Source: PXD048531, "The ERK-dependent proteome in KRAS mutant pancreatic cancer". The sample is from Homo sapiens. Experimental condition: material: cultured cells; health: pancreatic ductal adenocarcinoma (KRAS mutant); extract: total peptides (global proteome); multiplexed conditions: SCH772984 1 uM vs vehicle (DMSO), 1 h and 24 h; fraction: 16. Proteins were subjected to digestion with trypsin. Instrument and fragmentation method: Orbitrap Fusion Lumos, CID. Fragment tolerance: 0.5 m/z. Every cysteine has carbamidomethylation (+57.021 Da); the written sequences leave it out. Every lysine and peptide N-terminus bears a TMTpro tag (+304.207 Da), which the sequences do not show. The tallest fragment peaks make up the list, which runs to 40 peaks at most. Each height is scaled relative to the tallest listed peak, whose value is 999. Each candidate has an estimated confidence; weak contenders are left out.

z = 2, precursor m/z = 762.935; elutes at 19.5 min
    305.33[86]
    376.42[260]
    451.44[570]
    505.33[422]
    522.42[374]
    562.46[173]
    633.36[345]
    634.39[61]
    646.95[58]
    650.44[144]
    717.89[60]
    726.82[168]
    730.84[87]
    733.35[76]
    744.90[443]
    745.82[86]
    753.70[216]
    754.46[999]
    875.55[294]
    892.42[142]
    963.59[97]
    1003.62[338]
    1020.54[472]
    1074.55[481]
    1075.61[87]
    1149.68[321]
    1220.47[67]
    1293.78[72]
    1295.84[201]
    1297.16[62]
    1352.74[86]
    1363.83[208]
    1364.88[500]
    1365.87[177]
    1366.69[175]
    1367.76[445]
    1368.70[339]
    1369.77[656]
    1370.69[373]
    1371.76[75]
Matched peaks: 376.42 b(1), 451.44 y(1), 505.33 b(2), 522.42 y(2), 562.46 b(3), 633.36 b(4), 634.39 b(4) M+1, 650.44 y(3), 733.35 a(5), 875.55 b(6), 892.42 y(5), 963.59 y(6), 1003.62 b(7), 1020.54 y(7), 1074.55 b(8), 1075.61 b(8) M+1, 1149.68 y(8)
Rank 1: AEGAQNQAK
Est. probability: 0.99
Chemical formula: C52[13C]14H111N15[15N]4O21; Theoretical neutral mass: 1523.8553 Da; Bonds covered: 7 of 8; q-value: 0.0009; Neutral mass: 1523.855 Da